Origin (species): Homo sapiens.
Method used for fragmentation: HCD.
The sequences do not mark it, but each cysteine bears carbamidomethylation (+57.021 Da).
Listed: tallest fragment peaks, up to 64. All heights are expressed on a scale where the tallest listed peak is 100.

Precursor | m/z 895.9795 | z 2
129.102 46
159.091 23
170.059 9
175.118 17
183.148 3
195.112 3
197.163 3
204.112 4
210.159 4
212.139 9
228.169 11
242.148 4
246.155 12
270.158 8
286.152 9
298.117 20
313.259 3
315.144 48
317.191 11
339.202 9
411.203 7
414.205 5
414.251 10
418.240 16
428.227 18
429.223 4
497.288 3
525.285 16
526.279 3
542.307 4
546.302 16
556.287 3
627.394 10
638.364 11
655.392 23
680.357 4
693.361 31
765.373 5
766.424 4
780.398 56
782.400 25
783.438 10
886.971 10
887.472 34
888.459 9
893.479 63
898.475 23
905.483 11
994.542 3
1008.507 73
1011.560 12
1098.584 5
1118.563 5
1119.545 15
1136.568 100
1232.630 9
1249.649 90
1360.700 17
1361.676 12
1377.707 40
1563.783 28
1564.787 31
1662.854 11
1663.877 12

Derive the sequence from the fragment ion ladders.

Since the precursor at m/z 895.9795 has charge 2+, its neutral mass is 1789.944 Da.

y ladder from the C-terminus, baseline water + proton = 19.018:
y1 175.118: +156.100 = R
y2 246.155: +71.037 = A
y3 317.191: +71.036 = A
y4 418.240: +101.049 = T
y5 546.302: +128.062 = Q
y6 693.361: +147.059 = F
y7 780.398: +87.037 = S
y8 893.479: +113.081 = L/I
y9 1008.507: +115.028 = D
y10 1136.568: +128.061 = Q
y11 1249.649: +113.081 = L/I
y12 1377.707: +128.058 = Q
y13 1563.783: +186.076 = W
y14 1662.854: +99.071 = V
Subtract the last y ion from the whole peptide (MH+): 128.10 = K

From the N-terminus, the b series, with one proton (1.007) as its origin:
b2 228.169: +227.162 = tentatively K + V, order unknown
b3 414.251: +186.082 = W
b4 542.307: +128.056 = Q
b5 655.392: +113.085 = L/I
b7 898.475: +243.083 = tentatively D + Q, or E + N, or G + W, order unknown
b8 1011.560: +113.085 = L/I
b9 1098.584: +87.024 = S

Matched peptide: KVWQLQDLSFQTAAR. Calculated mass: 1789.948 Da. The mass differences alone cannot distinguish L from I.

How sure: confident, 99%
Marked peaks:
- 159.091: imm. W
- 175.118: y1
- 210.159: b2-H2O
- 228.169: b2
- 242.148: internal QL
- 246.155: y2
- 286.152: internal VW
- 315.144: internal WQ
- 317.191: y3
- 414.251: b3
- 418.240: y4
- 428.227: internal WQL
- 525.285: b4-NH3
- 542.307: b4
- 546.302: y5
- 556.287: internal WQLQ
- 627.394: a5
- 638.364: b5-NH3
- 655.392: b5
- 680.357: y12-H2O 2+
- 693.361: y6
- 766.424: b6-NH3
- 780.398: y7
- 782.400: y13 2+
- 886.971: p-H2O 2+
- 887.472: p-NH3 2+
- 893.479: y8
- 898.475: b7
- 994.542: b8-NH3
- 1008.507: y9
- 1011.560: b8
- 1098.584: b9
- 1118.563: y10-H2O
- 1119.545: y10-NH3
- 1136.568: y10
- 1232.630: y11-NH3
- 1249.649: y11
- 1377.707: y12
- 1563.783: y13
- 1564.787: y13 M+1
- 1662.854: y14